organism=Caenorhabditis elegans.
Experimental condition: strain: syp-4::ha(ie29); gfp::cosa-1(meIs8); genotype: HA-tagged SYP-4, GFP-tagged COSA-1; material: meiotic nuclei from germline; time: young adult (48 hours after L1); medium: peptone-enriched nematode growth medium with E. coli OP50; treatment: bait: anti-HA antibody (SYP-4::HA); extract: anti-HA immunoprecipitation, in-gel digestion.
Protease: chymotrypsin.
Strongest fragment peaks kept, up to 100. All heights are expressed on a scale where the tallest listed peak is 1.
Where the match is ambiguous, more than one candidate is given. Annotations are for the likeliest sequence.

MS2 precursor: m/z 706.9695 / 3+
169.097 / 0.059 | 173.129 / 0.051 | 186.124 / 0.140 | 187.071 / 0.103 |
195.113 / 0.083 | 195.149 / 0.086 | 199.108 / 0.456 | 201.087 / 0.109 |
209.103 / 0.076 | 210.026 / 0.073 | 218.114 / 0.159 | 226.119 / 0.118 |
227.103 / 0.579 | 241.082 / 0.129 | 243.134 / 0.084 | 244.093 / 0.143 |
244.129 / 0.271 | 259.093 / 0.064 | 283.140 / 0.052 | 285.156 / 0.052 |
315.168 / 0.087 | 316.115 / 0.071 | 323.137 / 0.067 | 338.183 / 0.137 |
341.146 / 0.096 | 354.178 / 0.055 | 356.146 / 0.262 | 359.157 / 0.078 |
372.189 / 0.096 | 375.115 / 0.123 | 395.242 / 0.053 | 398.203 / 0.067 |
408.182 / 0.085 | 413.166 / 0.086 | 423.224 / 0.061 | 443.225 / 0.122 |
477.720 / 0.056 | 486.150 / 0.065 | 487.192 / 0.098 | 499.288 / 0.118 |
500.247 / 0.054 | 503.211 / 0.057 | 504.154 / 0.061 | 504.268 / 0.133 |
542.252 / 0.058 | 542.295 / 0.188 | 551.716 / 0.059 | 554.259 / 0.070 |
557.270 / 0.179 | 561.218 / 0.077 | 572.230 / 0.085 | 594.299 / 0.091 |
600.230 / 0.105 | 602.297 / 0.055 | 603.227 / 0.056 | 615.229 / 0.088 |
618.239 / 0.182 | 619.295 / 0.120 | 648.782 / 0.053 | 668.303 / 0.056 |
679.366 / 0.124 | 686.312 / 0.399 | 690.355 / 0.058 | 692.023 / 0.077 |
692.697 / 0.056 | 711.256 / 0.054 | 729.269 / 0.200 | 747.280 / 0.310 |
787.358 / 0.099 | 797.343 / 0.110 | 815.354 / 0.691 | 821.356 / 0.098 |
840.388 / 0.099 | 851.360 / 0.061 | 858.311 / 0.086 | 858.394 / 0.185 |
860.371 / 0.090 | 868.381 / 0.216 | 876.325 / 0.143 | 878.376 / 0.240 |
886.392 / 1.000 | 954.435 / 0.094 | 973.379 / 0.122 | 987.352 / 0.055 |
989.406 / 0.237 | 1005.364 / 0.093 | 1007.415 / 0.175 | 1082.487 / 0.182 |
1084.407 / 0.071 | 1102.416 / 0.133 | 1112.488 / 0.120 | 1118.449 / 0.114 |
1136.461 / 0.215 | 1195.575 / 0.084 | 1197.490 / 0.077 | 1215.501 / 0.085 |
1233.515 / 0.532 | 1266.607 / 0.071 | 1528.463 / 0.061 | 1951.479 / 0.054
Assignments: 169.097 [internal AP], 187.071 [internal DA], 201.087 [internal EA], 226.119 [b2-H2O], 227.103 [b2-NH3], 241.082 [internal EE-H2O], 243.134 [y2-H2O], 244.093 [internal DAG], 244.129 [b2], 259.093 [internal EE], 315.168 [b3], 316.115 [internal GEE], 354.178 [b4-H2O], 356.146 [internal PEE], 359.157 [internal DDK], 372.189 [b4], 375.115 [internal GSDD], 408.182 [b9 2+], 413.166 [internal PEEG], 443.225 [b5], 500.247 [b6], 504.268 [y4], 557.270 [b7], 615.229 [internal PEEGSD], 619.295 [y5], 668.303 [b8-H2O], 686.312 [b8], 787.358 [a9], 797.343 [b9-H2O], 815.354 [b9], 821.356 [y7], 858.394 [a10], 860.371 [y8-H2O], 868.381 [b10-H2O], 878.376 [y8], 886.392 [b10], 989.406 [y9-H2O], 1007.415 [y9], 1112.488 [b12], 1118.449 [y10-H2O], 1136.461 [y10], 1215.501 [y11-H2O], 1233.515 [y11]
Peptide matches: {"KDAGAGGEEAPEEGSDDKDEL": "firm, 99%"}
Calculated monoisotopic mass: 2117.8873 Da | Error: -0.3 ppm | Bonds covered: 15 of 20 | Species: Caenorhabditis elegans | Precursor neutral mass: 2117.887 Da | Stretches of unproven order: K1-D2, S15-D16, K18-L21